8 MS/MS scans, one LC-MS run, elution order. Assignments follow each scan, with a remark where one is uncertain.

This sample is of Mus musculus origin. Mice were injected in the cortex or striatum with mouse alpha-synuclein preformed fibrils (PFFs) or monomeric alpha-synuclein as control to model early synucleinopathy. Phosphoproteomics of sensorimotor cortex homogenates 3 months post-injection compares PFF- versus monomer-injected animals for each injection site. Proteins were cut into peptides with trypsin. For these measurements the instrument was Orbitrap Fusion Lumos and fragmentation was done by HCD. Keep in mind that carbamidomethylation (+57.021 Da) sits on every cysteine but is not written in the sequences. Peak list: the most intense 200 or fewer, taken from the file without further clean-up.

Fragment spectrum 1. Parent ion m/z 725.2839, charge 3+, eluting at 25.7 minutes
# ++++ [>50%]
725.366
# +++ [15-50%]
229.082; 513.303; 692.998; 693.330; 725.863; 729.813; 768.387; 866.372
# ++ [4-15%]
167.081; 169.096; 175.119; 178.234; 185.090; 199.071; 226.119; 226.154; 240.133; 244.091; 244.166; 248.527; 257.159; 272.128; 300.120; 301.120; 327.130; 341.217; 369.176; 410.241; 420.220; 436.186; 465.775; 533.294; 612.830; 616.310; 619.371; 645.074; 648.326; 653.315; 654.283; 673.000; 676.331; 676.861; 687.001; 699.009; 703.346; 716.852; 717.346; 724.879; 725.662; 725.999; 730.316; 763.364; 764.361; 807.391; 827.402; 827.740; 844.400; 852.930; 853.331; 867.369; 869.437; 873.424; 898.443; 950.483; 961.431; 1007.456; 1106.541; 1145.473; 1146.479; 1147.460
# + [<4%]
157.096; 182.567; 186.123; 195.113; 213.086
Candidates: {"SPDEATAADQES(+79.97)EDDLSASR": 0.85}
Monoisotopic mass: 2172.8332 Da | Residues the ladder does not order: S1-P2, E4-E13, S17-S19
Peak annotations:
| m/z | ion |
|---|---|
| 300.120 | b_3 |
| 175.119 | y_1 |
| 420.220 | y_4 |
| 961.431 | y_9-98 |
| 763.364 | y_7 |
| 648.326 | y_6 |
| 533.294 | y_5 |
| 764.361 | y_7+i |
| 167.081 | b_2-18 |
| 654.283 | b_7-18 |
| 272.128 | a_3 |
| 301.120 | b_3+i |
| 185.090 | b_2 |
| 157.096 | a_2 |

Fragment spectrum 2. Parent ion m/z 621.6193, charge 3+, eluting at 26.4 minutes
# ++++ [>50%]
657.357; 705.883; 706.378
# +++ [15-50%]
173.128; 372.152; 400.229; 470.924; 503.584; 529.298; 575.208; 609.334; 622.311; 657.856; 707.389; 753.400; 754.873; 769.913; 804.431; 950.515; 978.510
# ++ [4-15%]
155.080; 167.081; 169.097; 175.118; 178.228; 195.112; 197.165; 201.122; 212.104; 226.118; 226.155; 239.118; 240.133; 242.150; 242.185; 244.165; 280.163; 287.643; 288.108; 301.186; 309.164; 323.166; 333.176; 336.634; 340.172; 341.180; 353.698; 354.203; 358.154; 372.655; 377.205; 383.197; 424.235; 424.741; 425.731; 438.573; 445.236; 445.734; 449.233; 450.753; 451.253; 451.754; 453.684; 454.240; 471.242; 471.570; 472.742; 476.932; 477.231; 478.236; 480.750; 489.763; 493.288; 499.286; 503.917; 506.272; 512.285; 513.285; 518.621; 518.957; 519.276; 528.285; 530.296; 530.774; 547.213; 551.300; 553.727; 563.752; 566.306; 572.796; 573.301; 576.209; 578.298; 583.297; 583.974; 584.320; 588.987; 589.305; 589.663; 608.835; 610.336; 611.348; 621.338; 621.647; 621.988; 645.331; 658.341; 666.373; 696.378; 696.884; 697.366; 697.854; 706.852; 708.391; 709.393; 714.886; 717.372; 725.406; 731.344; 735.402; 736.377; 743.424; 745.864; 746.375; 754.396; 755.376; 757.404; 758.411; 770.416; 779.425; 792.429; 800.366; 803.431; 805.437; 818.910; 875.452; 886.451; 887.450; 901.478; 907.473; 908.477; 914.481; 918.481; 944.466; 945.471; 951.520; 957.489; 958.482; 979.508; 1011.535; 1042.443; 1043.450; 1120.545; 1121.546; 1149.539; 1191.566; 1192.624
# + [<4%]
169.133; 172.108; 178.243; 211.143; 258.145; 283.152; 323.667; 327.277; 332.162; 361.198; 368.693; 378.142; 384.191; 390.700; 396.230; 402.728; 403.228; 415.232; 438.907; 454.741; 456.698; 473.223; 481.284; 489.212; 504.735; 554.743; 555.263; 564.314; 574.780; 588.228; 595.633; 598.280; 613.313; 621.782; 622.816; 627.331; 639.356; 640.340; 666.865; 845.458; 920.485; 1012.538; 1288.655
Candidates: {"RGS(+79.97)GHPAYAEVEPVGEK": 0.90}
Monoisotopic mass: 1861.8360 Da | Residues the ladder does not order: R1-H5, P13-V14, G15-K17
Peak annotations:
| m/z | ion |
|---|---|
| 529.298 | y_5 |
| 575.208 | b_5 |
| 372.152 | b_7^2 |
| 1120.545 | y_10 |
| 477.231 | b_5-98 |
| 957.489 | y_9 |
| 288.108 | b_5^2 |
| 1121.546 | y_10+i |
| 658.341 | y_6 |
| 886.451 | y_8 |
| 757.404 | y_7 |
| 547.213 | a_5 |
| 323.166 | b_7-98^2 |
| 333.176 | y_3 |
| 372.655 | b_7^2+i |
| 576.209 | b_5+i |
| 453.684 | b_8^2 |
| 336.634 | b_6^2 |
| 478.236 | b_5-98+i |
| 287.643 | b_6-98^2 |
| 340.172 | b_4-98 |
| 887.450 | y_8+i |
| 239.118 | b_5-98^2 |
| 553.727 | b_10^2 |
| 758.411 | y_7+i |
| 504.735 | b_10-98^2 |
| 323.667 | b_7-98^2+i |
| 258.145 | y_2-18 |
| 283.152 | b_3-98 |

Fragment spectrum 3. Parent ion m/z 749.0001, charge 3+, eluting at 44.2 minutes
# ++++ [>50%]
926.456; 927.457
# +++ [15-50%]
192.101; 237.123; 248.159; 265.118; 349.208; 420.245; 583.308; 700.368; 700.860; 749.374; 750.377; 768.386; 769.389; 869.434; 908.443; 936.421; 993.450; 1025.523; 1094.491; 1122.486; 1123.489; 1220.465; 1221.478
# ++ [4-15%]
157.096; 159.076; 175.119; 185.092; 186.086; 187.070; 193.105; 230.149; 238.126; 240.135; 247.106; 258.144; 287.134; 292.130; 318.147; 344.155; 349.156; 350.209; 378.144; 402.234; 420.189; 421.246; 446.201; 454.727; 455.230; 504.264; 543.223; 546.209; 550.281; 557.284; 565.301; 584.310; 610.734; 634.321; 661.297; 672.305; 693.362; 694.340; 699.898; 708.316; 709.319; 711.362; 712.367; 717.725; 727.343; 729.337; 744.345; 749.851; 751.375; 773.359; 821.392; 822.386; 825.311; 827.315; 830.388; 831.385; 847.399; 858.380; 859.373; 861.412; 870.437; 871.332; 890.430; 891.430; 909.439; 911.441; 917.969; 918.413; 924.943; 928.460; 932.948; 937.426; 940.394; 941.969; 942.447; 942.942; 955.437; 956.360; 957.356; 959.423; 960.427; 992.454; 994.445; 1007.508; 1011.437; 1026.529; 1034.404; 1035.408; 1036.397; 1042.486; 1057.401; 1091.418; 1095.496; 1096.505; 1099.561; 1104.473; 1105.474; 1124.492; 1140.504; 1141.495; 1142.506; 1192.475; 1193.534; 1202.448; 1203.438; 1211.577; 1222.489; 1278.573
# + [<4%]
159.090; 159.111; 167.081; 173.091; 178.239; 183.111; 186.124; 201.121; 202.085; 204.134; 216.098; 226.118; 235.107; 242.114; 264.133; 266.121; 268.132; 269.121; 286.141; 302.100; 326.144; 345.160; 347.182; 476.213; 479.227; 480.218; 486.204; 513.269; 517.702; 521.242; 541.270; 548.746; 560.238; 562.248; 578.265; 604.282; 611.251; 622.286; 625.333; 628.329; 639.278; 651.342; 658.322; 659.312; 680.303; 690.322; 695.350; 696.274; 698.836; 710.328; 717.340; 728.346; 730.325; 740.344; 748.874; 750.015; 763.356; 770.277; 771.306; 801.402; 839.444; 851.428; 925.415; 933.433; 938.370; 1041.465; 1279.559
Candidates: {"YTMSRS(+79.97)LDGEVGTGQYATTK": 0.55, "YTMS(+79.97)RSLDGEVGTGQYATTK": 0.40}
Peak annotations for the leading candidate:
| m/z | ion |
|---|---|
| 926.456 | y_9 |
| 927.457 | y_9+i |
| 768.386 | y_7 |
| 1122.486 | b_10-98 |
| 237.123 | a_2 |
| 1220.465 | b_10 |
| 1123.489 | b_10-98+i |
| 1221.478 | b_10+i |
| 583.308 | y_5 |
| 349.208 | y_3 |
| 420.245 | y_4 |
| 869.434 | y_8 |
| 908.443 | y_9-18 |
| 936.421 | b_8-98 |
| 265.118 | b_2 |
| 769.389 | y_7+i |
| 993.450 | b_9-98 |
| 1025.523 | y_10 |
| 248.159 | y_2 |
| 821.392 | b_7-98 |
| 909.439 | y_9-18+i |
| 1034.404 | b_8 |
| 1124.492 | b_10-98+2i |
| 870.437 | y_8+i |
| 159.076 | int GT |
| 711.362 | y_6 |
| 247.106 | b_2-18 |
| 937.426 | b_8-98+i |
| 1222.489 | b_10+2i |
| 1026.529 | y_10+i |
| 1091.418 | b_9 |
| 454.727 | y_9-18^2 |
| 565.301 | y_5-18 |
| 928.460 | y_9+2i |
| 1035.408 | b_8+i |
| 187.070 | int GE |
| 584.310 | y_5+i |
| 994.445 | b_9-98+i |
| 708.316 | b_6-98 |
| 402.234 | y_4-18 |
| 694.340 | y_6-17 |
| 1202.448 | b_10-18 |
| 350.209 | y_3+i |
| 157.096 | int VG |
| 421.246 | y_4+i |
| 1211.577 | y_12 |
| 186.086 | int GQ |
| 1007.508 | y_10-18 |
| 230.149 | y_2-18 |
| 709.319 | b_6-98+i |
| 287.134 | int TGQ |
| 240.135 | int VGT-18 |
| 610.734 | b_10^2 |
| 455.230 | y_9-18^2+i |
| 258.144 | int VGT |
| 238.126 | a_2+i |
| 712.367 | y_6+i |
| 546.209 | b_9^2 |
| 504.264 | y_10-18^2 |
| 292.130 | int QY |
| 693.362 | y_6-18 |
| 420.189 | int GQYA |
| 344.155 | int GTGQ |
| 1278.573 | b_12-98 |
| 378.144 | b_3-18 |
| 851.428 | y_8-18 |
| 216.098 | int GTG |
| 1041.465 | y_19^2 |
| 302.100 | int DGE |
| 286.141 | int LDG |
| 235.107 | int YA |
| 925.415 | y_17^2 |
| 710.328 | b_6-98+2i |
| 690.322 | b_13-98^2 |
| 264.133 | int QY-28 |
| 347.182 | y_6-18^2 |
| 173.091 | int AT |
| 266.121 | b_2+i |
| 513.269 | y_10^2 |
| 517.702 | b_8^2 |
| 695.350 | y_6-17+i |

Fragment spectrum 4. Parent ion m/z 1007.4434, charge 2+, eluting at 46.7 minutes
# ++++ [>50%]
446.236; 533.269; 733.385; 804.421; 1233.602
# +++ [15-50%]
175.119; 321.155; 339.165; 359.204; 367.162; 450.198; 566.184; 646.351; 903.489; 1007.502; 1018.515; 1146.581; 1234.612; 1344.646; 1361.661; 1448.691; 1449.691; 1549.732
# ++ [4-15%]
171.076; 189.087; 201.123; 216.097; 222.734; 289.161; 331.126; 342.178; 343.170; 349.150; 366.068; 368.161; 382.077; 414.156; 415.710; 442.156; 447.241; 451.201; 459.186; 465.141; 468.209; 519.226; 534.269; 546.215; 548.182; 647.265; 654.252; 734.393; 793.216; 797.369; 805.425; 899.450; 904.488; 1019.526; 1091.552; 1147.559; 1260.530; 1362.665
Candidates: {"(-17.03)-QSS(+79.97)VTSQSQDVASLSSPSR": 0.50, "(-17.03)-QS(+79.97)SVTSQSQDVASLSSPSR": 0.50}
Peak annotations for the leading candidate:
| m/z | ion |
|---|---|
| 1233.602 | y_12 |
| 804.421 | y_8 |
| 733.385 | y_7 |
| 533.269 | y_5 |
| 446.236 | y_4 |
| 359.204 | y_3 |
| 1448.691 | y_14 |
| 367.162 | b_4-98 |
| 903.489 | y_9 |
| 1018.515 | y_10 |
| 1234.612 | y_12+i |
| 1146.581 | y_11 |
| 566.184 | b_5 |
| 646.351 | y_6 |
| 175.119 | y_1 |
| 1549.732 | y_15 |
| 1361.661 | y_13 |
| 1449.691 | y_14+i |
| 1344.646 | y_13-17 |
| 342.178 | y_3-17 |
| 216.097 | int SQ |
| 734.393 | y_7+i |
| 805.425 | y_8+i |
| 171.076 | a_2 |
| 465.141 | b_4 |
| 1019.526 | y_10+i |
| 468.209 | b_5-98 |
| 548.182 | b_5-18 |
| 534.269 | y_5+i |
| 1362.665 | y_13+i |
| 366.068 | b_3 |
| 904.488 | y_9+i |
| 459.186 | int QSQD |
| 331.126 | int SQD |
| 447.241 | y_4+i |
| 189.087 | int TS |
| 201.123 | int VT |

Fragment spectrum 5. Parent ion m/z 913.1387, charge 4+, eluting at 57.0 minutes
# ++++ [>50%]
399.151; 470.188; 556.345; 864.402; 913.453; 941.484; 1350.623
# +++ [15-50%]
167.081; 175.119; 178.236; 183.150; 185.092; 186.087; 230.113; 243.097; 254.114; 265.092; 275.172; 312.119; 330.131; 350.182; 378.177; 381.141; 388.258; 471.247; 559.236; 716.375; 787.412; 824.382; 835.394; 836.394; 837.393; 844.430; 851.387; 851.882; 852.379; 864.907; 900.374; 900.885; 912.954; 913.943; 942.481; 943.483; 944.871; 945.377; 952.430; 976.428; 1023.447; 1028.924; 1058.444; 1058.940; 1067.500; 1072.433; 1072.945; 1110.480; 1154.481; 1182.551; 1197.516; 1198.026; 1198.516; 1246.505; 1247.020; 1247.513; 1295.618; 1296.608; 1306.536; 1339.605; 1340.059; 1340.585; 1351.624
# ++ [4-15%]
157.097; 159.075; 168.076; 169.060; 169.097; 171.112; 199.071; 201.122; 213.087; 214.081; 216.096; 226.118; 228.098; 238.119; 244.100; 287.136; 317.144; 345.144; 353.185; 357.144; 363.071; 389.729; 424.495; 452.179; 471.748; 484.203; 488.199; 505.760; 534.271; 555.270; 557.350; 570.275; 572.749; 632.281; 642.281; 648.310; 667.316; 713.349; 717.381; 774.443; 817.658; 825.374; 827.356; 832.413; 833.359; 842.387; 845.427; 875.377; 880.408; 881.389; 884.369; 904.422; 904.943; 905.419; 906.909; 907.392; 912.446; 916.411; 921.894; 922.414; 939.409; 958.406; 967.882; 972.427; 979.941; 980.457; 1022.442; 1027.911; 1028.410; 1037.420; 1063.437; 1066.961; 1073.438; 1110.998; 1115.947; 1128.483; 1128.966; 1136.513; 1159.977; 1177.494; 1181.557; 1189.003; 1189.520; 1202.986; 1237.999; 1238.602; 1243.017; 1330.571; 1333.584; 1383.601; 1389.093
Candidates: {"AESSAATQS(+79.97)PSVSSSSSGAEPSALGGGGGS(+79.97)PGACPALGAK": 0.55, "AESS(+79.97)AATQSPSVSSSSSGAEPSALGGGGGS(+79.97)PGACPALGAK": 0.10, "AESSAAT(+79.97)QSPSVSSSSSGAEPSALGGGGGS(+79.97)PGACPALGAK": 0.05, "AES(+79.97)SAATQSPSVSSSSSGAEPSALGGGGGS(+79.97)PGACPALGAK": 0.05}
Peak annotations for the leading candidate:
| m/z | ion |
|---|---|
| 941.484 | y_10 |
| 556.345 | y_6 |
| 471.247 | y_10^2 |
| 275.172 | y_3 |
| 942.481 | y_10+i |
| 1295.618 | y_16-98 |
| 844.430 | y_9 |
| 716.375 | y_7 |
| 388.258 | y_4 |
| 943.483 | y_10+2i |
| 787.412 | y_8 |
| 350.182 | y_7-17^2 |
| 534.271 | y_12-98^2 |
| 557.350 | y_6+i |
| 845.427 | y_9+i |
| 717.381 | y_7+i |
| 1238.602 | y_15-98 |
| 505.760 | y_11-98^2 |
| 648.310 | y_16-98^2 |
| 471.748 | y_10^2+i |
| 357.144 | b_4-18 |
| 832.413 | y_20-98^2 |
| 972.427 | y_22-18^2 |
| 201.122 | y_2-17 |

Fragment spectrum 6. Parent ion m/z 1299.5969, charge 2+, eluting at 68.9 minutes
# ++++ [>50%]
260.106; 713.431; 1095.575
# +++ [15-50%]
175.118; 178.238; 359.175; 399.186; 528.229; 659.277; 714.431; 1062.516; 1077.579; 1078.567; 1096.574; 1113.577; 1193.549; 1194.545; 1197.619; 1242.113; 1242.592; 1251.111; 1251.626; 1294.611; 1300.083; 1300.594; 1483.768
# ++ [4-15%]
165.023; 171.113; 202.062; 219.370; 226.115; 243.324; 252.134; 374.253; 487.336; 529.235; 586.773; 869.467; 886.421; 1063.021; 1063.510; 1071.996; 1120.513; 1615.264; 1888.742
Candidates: {"MQVPTAEEMSSLTPESS(+79.97)PELAKR": 0.85, "MQVPTAEEMSSLTPES(+79.97)SPELAKR": 0.05}
Monoisotopic mass: 2597.1754 Da | Residues the ladder does not order: M1-Q2, T5-L12, P14-S17, P18-E19, A21-K22
Peak annotations for the leading candidate:
| m/z | ion |
|---|---|
| 260.106 | b_2 |
| 713.431 | y_6 |
| 1095.575 | y_10-98 |
| 1193.549 | y_10 |
| 359.175 | b_3 |
| 1096.574 | y_10-98+i |
| 528.229 | int PTAEE |
| 1194.545 | y_10+i |
| 175.118 | y_1 |
| 714.431 | y_6+i |
| 399.186 | int PTAE |
| 1294.611 | y_11 |
| 1483.768 | y_14-98 |
| 529.235 | int PTAEE+i |
| 1071.996 | y_19^2 |
| 1120.513 | y_20^2 |
| 374.253 | y_3 |
| 487.336 | y_4 |

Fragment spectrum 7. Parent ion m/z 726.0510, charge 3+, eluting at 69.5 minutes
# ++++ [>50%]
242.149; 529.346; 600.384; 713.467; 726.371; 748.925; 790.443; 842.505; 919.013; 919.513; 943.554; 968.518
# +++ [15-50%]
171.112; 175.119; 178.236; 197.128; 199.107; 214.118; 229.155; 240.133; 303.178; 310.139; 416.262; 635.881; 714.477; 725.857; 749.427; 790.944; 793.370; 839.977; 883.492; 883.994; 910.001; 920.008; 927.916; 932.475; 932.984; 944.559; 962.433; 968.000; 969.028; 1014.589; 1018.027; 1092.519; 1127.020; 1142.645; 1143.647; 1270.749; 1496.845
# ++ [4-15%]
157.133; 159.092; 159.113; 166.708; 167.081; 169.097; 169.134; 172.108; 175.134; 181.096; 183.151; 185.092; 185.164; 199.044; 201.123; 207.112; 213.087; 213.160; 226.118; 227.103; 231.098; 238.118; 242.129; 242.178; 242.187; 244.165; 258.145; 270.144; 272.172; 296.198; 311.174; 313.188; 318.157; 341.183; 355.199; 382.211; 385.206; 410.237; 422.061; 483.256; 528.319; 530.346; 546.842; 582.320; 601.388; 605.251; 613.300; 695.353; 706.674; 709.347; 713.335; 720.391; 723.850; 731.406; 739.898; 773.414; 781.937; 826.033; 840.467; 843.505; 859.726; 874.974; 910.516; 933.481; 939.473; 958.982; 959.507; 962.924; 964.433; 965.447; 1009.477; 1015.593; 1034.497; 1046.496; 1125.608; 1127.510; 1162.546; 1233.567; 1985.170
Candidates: {"AAVASVT(+79.97)PEKQATELALLQR": 0.99}
Monoisotopic mass: 2175.1300 Da | Residues the ladder does not order: A1-V3, S5-T7, P8-E9
Peak annotations:
| m/z | ion |
|---|---|
| 600.384 | y_5 |
| 919.013 | y_17-98^2 |
| 713.467 | y_6 |
| 943.554 | y_8 |
| 529.346 | y_4 |
| 242.149 | b_3 |
| 842.505 | y_7 |
| 919.513 | y_17-98^2+i |
| 790.443 | y_14-98^2 |
| 748.925 | y_13^2 |
| 749.427 | y_13^2+i |
| 1014.589 | y_9 |
| 416.262 | y_3 |
| 968.000 | y_17^2 |
| 883.492 | y_16-98^2 |
| 175.119 | y_1 |
| 1142.645 | y_10 |
| 883.994 | y_16-98^2+i |
| 839.977 | y_15-98^2 |
| 790.944 | y_14-98^2+i |
| 303.178 | y_2 |
| 932.475 | y_16^2 |
| 944.559 | y_8+i |
| 171.112 | int AV |
| 240.133 | int EK-18 |
| 199.107 | int PE-28 |
| 932.984 | y_16^2+i |
| 1270.749 | y_11 |
| 714.477 | y_6+i |
| 1143.647 | y_10+i |
| 920.008 | y_17-98^2+2i |
| 635.881 | y_11^2 |
| 1496.845 | y_13 |
| 382.211 | b_5-18 |
| 601.388 | y_5+i |
| 355.199 | int PEK |
| 1015.593 | y_9+i |
| 582.320 | b_7-98 |
| 530.346 | y_4+i |
| 313.188 | b_4 |
| 213.087 | int TE-18 |
| 1034.497 | b_10 |
| 958.982 | y_17-18^2 |
| 258.145 | int EK |
| 231.098 | int TE |
| 1162.546 | b_11 |
| 843.505 | y_7+i |
| 739.898 | b_15-98^2 |
| 933.481 | y_16^2+2i |
| 483.256 | int PEKQ |
| 227.103 | int PE |

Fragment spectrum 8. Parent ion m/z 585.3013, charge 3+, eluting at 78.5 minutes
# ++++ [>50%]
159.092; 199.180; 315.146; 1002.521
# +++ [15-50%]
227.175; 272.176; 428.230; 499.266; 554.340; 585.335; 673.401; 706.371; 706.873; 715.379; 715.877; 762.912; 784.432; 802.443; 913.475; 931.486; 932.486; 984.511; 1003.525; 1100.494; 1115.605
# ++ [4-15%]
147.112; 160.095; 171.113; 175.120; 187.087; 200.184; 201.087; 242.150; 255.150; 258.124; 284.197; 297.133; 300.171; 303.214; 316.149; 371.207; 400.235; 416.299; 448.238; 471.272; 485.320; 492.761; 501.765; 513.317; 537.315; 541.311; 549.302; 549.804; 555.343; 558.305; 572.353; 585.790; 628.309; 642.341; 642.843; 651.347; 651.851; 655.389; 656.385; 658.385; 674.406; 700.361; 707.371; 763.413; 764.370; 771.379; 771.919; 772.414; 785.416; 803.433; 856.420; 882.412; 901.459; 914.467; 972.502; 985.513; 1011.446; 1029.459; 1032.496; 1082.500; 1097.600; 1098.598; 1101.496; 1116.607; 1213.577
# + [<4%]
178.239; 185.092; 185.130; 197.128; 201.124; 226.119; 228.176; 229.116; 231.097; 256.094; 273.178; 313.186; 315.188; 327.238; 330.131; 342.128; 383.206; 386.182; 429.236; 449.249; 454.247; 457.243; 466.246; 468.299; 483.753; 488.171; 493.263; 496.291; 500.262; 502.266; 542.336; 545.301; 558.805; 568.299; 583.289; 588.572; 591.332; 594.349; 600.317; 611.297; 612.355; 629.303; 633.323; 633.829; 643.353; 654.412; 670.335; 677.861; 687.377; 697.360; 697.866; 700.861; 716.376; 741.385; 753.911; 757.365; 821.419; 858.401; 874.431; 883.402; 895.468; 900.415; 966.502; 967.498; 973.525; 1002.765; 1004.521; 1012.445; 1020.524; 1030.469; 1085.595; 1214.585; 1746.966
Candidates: {"ILGAWLAEETSS(+79.97)LRK": 0.95}
Monoisotopic mass: 1752.8812 Da | Residues the ladder does not order: A4-W5
Peak annotations:
| m/z | ion |
|---|---|
| 199.180 | a_2 |
| 1002.521 | y_9-98 |
| 159.092 | imm. W |
| 315.146 | int GAW |
| 931.486 | y_8-98 |
| 227.175 | b_2 |
| 1003.525 | y_9-98+i |
| 802.443 | y_7-98 |
| 715.379 | y_13-98^2 |
| 1115.605 | y_10-98 |
| 428.230 | int LGAW |
| 1100.494 | y_9 |
| 715.877 | y_13-98^2+i |
| 673.401 | y_6-98 |
| 932.486 | y_8-98+i |
| 272.176 | int WL-28 |
| 572.353 | y_5-98 |
| 284.197 | b_3 |
| 1116.607 | y_10-98+i |
| 300.171 | int WL |
| 558.305 | y_10-98^2 |
| 651.347 | y_11-98^2 |
| 1213.577 | y_10 |
| 1029.459 | y_8 |
| 771.379 | y_6 |
| 772.414 | y_14-98^2+i |
| 1101.496 | y_9+i |
| 416.299 | y_3 |
| 771.919 | y_14-98^2 |
| 316.149 | int GAW+i |
| 200.184 | a_2+i |
| 371.207 | int AWL |
| 258.124 | int AW |
| 674.406 | y_6-98+i |
| 651.851 | y_11-98^2+i |
| 541.311 | b_5 |
| 513.317 | a_5 |
| 485.320 | y_4-98 |
| 242.150 | int LGA |
| 171.113 | int LG |
| 1011.446 | y_8-18 |
| 201.087 | int AE |
| 303.214 | y_2 |
| 160.095 | imm. W+i |
| 501.765 | y_9-98^2 |
| 882.412 | y_7-18 |
| 147.112 | y_1 |
| 764.370 | y_13^2 |
| 1082.500 | y_9-18 |
| 900.415 | y_7 |
| 466.246 | y_8-98^2 |
| 558.805 | y_10-98^2+i |
| 716.376 | y_13-98^2+2i |
| 1030.469 | y_8+i |
| 1214.585 | y_10+i |
| 429.236 | int LGAW+i |
| 1012.445 | y_8-18+i |
| 670.335 | y_5 |
| 583.289 | y_4 |
| 1004.521 | y_9-98+2i |
| 883.402 | y_7-17 |
| 502.266 | y_9-98^2+i |
| 228.176 | b_2+i |
| 330.131 | int AEE |
| 185.130 | int LA |
| 273.178 | int WL-28+i |
| 231.097 | int ET |